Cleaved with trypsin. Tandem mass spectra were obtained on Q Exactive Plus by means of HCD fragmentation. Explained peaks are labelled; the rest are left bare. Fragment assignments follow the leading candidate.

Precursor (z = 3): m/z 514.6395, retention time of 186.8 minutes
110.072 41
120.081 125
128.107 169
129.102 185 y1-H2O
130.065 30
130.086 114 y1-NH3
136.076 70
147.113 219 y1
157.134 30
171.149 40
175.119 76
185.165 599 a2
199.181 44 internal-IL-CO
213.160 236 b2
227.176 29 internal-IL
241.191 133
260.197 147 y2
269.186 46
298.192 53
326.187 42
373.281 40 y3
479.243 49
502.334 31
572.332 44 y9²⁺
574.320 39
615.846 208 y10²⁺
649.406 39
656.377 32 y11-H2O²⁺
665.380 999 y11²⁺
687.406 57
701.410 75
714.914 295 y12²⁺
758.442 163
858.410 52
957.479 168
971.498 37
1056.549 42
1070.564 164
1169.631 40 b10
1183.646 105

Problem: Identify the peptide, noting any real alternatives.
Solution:
1) IVVSAERVWEILK (99%)

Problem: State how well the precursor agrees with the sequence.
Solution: m/z calculated: 514.6398. Resulting error: -0.7 ppm.